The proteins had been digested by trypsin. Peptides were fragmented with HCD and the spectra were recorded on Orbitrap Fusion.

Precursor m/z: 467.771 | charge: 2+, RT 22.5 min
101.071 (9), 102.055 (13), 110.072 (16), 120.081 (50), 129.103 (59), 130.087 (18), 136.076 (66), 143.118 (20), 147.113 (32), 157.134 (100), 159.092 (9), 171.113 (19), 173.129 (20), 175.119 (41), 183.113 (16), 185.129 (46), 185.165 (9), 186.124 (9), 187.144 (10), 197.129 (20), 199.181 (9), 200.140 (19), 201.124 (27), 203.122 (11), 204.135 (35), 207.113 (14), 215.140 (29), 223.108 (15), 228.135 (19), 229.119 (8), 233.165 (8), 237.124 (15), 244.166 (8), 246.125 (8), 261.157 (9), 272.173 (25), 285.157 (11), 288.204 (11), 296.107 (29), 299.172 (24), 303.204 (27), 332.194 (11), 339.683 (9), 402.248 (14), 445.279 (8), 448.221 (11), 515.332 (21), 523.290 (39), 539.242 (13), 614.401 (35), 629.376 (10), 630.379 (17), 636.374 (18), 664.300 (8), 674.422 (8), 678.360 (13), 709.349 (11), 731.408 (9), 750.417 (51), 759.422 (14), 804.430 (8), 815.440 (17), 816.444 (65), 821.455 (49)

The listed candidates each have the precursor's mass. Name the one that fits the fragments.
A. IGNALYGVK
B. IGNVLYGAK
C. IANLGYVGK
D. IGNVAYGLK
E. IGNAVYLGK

It is C, IANLGYVGK. b and y ion matches: 5 for A, 4 for B, 10 for C, 4 for D and 6 for E.

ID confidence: almost certain, 99%
Fragment assignments: [(147.113, "y1"), (204.135, "y2"), (303.204, "y3"), (523.290, "y5"), (636.374, "y6"), (750.417, "y7"), (821.455, "y8"), (185.129, "b2"), (299.172, "b3"), (731.408, "b7"), (129.103, "y1-18"), (130.087, "y1-17"), (186.124, "y2-18"), (804.430, "y8-17"), (157.134, "a2"), (285.157, "int NLG"), (448.221, "int NLGY"), (136.076, "immonium Y")]